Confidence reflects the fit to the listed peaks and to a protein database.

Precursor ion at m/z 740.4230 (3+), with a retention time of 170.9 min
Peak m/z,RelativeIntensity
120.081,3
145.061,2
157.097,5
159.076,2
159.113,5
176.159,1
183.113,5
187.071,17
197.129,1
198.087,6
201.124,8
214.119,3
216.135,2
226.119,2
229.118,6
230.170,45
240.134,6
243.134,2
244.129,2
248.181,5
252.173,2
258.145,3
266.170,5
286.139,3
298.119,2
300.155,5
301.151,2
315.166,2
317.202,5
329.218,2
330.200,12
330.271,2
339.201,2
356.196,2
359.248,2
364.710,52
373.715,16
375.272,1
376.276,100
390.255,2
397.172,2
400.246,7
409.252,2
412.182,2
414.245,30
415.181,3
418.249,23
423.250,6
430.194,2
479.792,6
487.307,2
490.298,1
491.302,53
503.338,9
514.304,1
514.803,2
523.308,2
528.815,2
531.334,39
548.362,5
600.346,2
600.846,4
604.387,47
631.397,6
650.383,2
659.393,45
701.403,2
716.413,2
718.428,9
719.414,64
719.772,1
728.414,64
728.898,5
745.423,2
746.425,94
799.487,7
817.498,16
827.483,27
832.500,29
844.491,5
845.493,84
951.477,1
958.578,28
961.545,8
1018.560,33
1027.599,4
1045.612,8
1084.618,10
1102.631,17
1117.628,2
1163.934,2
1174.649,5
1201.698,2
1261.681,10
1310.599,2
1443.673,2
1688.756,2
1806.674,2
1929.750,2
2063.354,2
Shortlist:
- [+229.1629]-STLQSVISGVGELDLDK[+229.1629], 0.99
PTMs: a TMT 6/10/11-plex tag on the N-terminus and a TMT 6/10/11-plex tag on K17; Molecular formula: C91[13C]8H169N21[15N]2O33; Precursor error: +0.4 ppm; Intensity explained: 80%; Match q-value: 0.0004; Taxon: Homo sapiens; Precursor neutral mass: 2218.247 Da; Residues whose order the peaks leave open: none
Fragment assignments: 145.061 -> internal SG, 157.097 -> internal GV, 159.076 -> internal GE-CO, 183.113 -> internal IS-H2O, 187.071 -> internal GE, 201.124 -> internal IS, 214.119 -> internal GVG, 226.119 -> internal SGV-H2O, 229.118 -> internal LD, 230.170 -> cleaved tag, 240.134 -> internal ISG-H2O, 243.134 -> internal EL, 244.129 -> internal SGV, 258.145 -> internal ISG, 286.139 -> internal VGE, 300.155 -> internal GEL, 301.151 -> internal SGVG, 315.166 -> internal QSV, 317.202 -> b1, 359.248 -> y1-NH3, 376.276 -> y1, 390.255 -> a2, 415.181 -> internal GELD, 418.249 -> b2, 491.302 -> y2, 503.338 -> a3, 531.334 -> b3, 604.387 -> y3, 631.397 -> a4, 659.393 -> b4, 701.403 -> y4-H2O, 718.428 -> a5, 719.414 -> y4, 728.414 -> b5-H2O, 746.425 -> b5, 817.498 -> a6, 827.483 -> b6-H2O, 832.500 -> y5, 845.493 -> b6, 958.578 -> b7, 961.545 -> y6, 1018.560 -> y7, 1027.599 -> b8-H2O, 1045.612 -> b8, 1084.618 -> b9-H2O, 1102.631 -> b9, 1117.628 -> y8, 1174.649 -> y9, 1201.698 -> b10, 1261.681 -> y10

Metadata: The sample was obtained from Homo sapiens. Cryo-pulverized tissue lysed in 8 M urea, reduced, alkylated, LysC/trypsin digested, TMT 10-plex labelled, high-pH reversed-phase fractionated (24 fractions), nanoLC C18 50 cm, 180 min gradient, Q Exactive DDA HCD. Sample conditions: material: lung tissue; clinical group: never-smoker lung adenocarcinoma without EGFR or ALK alteration; extract: tryptic peptides, high-pH reversed-phase fraction, global proteome; fraction: 2. The proteins had been digested by trypsin. Acquired on Q Exactive with HCD.